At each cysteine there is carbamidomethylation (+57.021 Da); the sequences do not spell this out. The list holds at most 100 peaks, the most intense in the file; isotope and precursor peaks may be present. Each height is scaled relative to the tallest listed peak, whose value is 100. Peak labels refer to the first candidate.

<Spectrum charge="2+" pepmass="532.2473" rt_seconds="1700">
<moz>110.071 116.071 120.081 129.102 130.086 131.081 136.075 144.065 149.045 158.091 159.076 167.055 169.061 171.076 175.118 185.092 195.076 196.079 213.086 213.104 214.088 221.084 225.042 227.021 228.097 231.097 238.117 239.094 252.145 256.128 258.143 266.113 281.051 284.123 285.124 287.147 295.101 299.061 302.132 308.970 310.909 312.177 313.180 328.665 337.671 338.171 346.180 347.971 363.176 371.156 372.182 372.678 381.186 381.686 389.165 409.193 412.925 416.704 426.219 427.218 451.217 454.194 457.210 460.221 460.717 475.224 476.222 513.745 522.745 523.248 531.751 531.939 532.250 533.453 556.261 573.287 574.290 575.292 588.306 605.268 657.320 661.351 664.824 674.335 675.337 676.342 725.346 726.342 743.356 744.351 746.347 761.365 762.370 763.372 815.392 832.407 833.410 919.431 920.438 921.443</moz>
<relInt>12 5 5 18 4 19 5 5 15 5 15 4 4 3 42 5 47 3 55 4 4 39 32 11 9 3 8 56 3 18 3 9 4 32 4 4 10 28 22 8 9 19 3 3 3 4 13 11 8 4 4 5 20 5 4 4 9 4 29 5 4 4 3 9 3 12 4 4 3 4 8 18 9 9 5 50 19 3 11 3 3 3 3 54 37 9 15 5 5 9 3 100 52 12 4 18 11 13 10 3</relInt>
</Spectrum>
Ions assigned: 110.071 [Imm-H], 120.081 [Imm-F], 158.091 [y1-NH3+], 175.118 [y1+], 287.147 [y4++], 312.177 [y2+], 313.180 [y2+ 13C], 328.665 [y5-H2O++], 337.671 [y5++], 372.182 [y6-H2O++], 372.678 [y6-NH3++], 381.186 [y6++], 381.686 [y6++ 13C], 409.193 [y3-NH3+], 416.704 [y7++], 426.219 [y3+], 451.217 [y8-H2O++], 460.221 [y8++], 523.248 [precursor-H2O++], 532.250 [precursor++], 556.261 [y4-NH3+], 573.287 [y4+], 574.290 [y4+ 13C], 575.292 [y4+ 13C2], 674.335 [y5+], 675.337 [y5+ 13C], 676.342 [y5+ 13C2], 743.356 [y6-H2O+], 761.365 [y6+], 762.370 [y6+ 13C], 763.372 [y6+ 13C2], 832.407 [y7+], 833.410 [y7+ 13C], 919.431 [y8+], 920.438 [y8+ 13C], 921.443 [y8+ 13C2]
Best match: [Carbamyl]-TSASTFNHR [99%]
Modifications: carbamylation on the N-terminus
Calculated mass: 1062.4843 Da
Precursor error: -4.0 ppm
Matched intensity: 46%
Bonds covered: 8 of 8
Taxon: Homo sapiens
Measured neutral mass: 1062.480 Da

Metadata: organism=Homo sapiens. MS/MS fragmentation: HCD.